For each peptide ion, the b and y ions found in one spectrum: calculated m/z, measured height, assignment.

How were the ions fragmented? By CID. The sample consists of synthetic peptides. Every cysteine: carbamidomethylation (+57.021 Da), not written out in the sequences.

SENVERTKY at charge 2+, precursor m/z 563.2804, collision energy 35
182.08 80 (y1)
217.08 470 (b2)
310.18 120 (y2)
331.12 300 (b3)
348.69 20 (y5^2)
398.22 30 (y6^2)
408.70 10 (b7^2)
411.22 80 (y3)
430.19 360 (b4)
455.24 1000 (y7^2)
472.74 510 (b8^2)
519.76 180 (y8^2)
567.32 40 (y4)
696.37 730 (y5)
715.34 260 (b6)
795.44 290 (y6)
816.38 450 (b7)
909.48 460 (y7)
944.48 200 (b8)

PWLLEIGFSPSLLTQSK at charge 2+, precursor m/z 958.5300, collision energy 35
284.14 50 (b2)
362.20 20 (y3)
397.22 180 (b3)
463.25 110 (y4)
510.31 140 (b4)
554.31 10 (y10^2)
576.34 120 (y5)
639.35 360 (b5)
689.42 60 (y6)
752.43 490 (b6)
760.42 10 (y14^2)
776.45 40 (y7)
809.46 160 (b7)
816.96 10 (y15^2)
873.50 530 (y8)
910.00 10 (y16^2)
1043.56 220 (b9)
1107.60 330 (y10)
1140.61 10 (b10)
1164.63 1000 (y11)
1227.64 20 (b11)
1277.71 420 (y12)
1340.72 50 (b12)
1406.75 260 (y13)
1453.81 70 (b13)
1519.84 130 (y14)
1554.86 20 (b14)
1632.92 50 (y15)
1682.92 30 (b15)

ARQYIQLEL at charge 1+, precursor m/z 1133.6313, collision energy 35
502.29 135 (y4)
519.27 38 (b4)
615.37 154 (y5)
632.35 77 (b5)
760.41 154 (b6)
873.49 154 (b7)
1002.54 1000 (b8)
1062.59 19 (y8)

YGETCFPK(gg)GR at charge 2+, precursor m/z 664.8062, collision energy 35
221.09 50 (b2)
232.14 70 (y2)
350.13 80 (b3)
451.18 80 (b4)
474.28 50 (y3)
490.24 100 (y7^2)
554.76 50 (y8^2)
571.33 1000 (y4)
583.27 110 (y9^2)
611.21 110 (b5)
718.40 400 (y5)
758.28 140 (b6)
878.43 270 (y6)
979.48 220 (y7)
1097.47 60 (b8)
1154.49 30 (b9)
1165.54 10 (y9)

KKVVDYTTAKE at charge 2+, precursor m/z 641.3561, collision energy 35
257.20 90 (b2)
276.16 160 (y2)
347.19 50 (y3)
356.27 120 (b3)
448.24 70 (y4)
455.33 180 (b4)
463.73 20 (y8^2)
468.26 20 (b8^2)
503.78 50 (b9^2)
513.26 20 (y9^2)
549.29 140 (y5)
567.83 810 (b10^2)
570.36 740 (b5)
577.31 1000 (y10^2)
712.35 730 (y6)
733.42 120 (b6)
827.38 310 (y7)
834.47 130 (b7)
926.45 400 (y8)
935.52 210 (b8)
1006.56 940 (b9)
1025.52 710 (y9)
1134.65 50 (b10)
1153.61 320 (y10)

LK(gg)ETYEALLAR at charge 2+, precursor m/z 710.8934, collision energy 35
246.16 80 (y2)
272.18 30 (y5^2)
356.23 190 (b2)
359.24 170 (y3)
472.32 130 (y4)
485.27 220 (b3)
543.36 190 (y5)
586.32 70 (b4)
654.35 420 (y10^2)
672.40 240 (y6)
749.38 80 (b5)
835.47 240 (y7)
878.43 60 (b6)
936.51 460 (y8)
949.46 60 (b7)
1062.55 110 (b8)
1065.56 1000 (y9)
1175.63 70 (b9)
1246.67 40 (b10)

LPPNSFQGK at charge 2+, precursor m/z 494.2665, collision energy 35
211.14 160 (b2)
389.20 160 (y7^2)
437.72 1000 (y8^2)
479.26 20 (y4)
566.29 20 (y5)
680.34 20 (y6)
777.39 870 (y7)
784.40 10 (b7)
874.44 20 (y8)

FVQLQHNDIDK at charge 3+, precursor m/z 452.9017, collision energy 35
247.14 160 (b2)
371.18 30 (y6^2)
375.22 70 (y3)
434.23 20 (b7^2)
435.21 30 (y7^2)
491.74 190 (b8^2)
548.28 280 (b9^2)
555.78 1000 (y9^2)
604.29 20 (y5)
605.80 170 (b10^2)
741.35 10 (y6)

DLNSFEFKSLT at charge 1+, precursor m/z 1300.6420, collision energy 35
430.19 12 (b4)
448.28 59 (y4)
577.26 35 (b5)
595.34 118 (y5)
706.30 165 (b6)
724.39 59 (y6)
853.37 271 (b7)
871.46 35 (y7)
958.49 35 (y8)
981.47 118 (b8)
1068.50 670 (b9)
1072.53 47 (y9)
1181.58 1000 (b10)
1185.61 153 (y10)

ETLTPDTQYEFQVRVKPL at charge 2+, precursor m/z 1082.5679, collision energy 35
357.25 50 (y3)
445.23 60 (b4)
456.32 10 (y4)
542.28 10 (b5)
558.33 30 (y9^2)
612.42 210 (y5)
639.86 30 (y10^2)
657.31 50 (b6)
711.49 140 (y6)
754.42 240 (y12^2)
758.36 130 (b7)
811.93 40 (y13^2)
839.55 200 (y7)
854.91 70 (b14^2)
860.46 1000 (y14^2)
886.42 60 (b8)
904.45 100 (b15^2)
910.98 130 (y15^2)
967.52 300 (y16^2)
968.49 340 (b16^2)
986.61 210 (y8)
1017.02 370 (b17^2)
1018.05 450 (y17^2)
1049.48 110 (b9)
1115.66 120 (y9)
1178.52 80 (b10)
1278.72 200 (y10)
1325.59 30 (b11)
1406.78 70 (y11)
1507.83 210 (y12)
1552.72 60 (b13)
1622.85 20 (y13)
1708.82 40 (b14)
1719.91 320 (y14)
1807.89 60 (b15)
1820.95 20 (y15)
1935.98 50 (b16)

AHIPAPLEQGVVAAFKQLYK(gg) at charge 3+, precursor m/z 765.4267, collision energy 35
245.64 20 (b5^2)
261.16 100 (y1)
322.19 330 (b3)
333.18 10 (y4^2)
397.23 20 (y5^2)
415.23 20 (b8^2)
419.24 10 (b4)
424.22 140 (y2)
470.77 20 (y6^2)
479.26 20 (b9^2)
490.28 30 (b5)
506.28 20 (y7^2)
507.77 50 (b10^2)
537.30 40 (y3)
541.80 20 (y8^2)
557.31 70 (b11^2)
587.33 40 (b6)
591.34 30 (y9^2)
606.84 50 (b12^2)
640.87 30 (y10^2)
642.36 120 (b13^2)
665.36 60 (y4)
669.38 80 (y11^2)
677.88 70 (b14^2)
700.41 70 (b7)
733.41 70 (y12^2)
751.41 130 (b15^2)
793.46 70 (y5)
797.93 90 (y13^2)
815.46 40 (b16^2)
829.46 30 (b8)
854.48 60 (y14^2)
879.49 40 (b17^2)
903.00 110 (y15^2)
936.03 150 (b18^2)
938.52 40 (y16^2)
940.53 120 (y6)
957.52 70 (b9)
987.05 1000 (y17^2)
1011.56 100 (y7)
1014.54 50 (b10)
1017.56 330 (b19^2)
1043.59 360 (y18^2)
1082.60 90 (y8)
1112.12 10 (y19^2)
1113.61 30 (b11)
1181.67 40 (y9)
1212.67 30 (b12)
1283.71 20 (b13)
1354.75 10 (b14)
1501.82 10 (b15)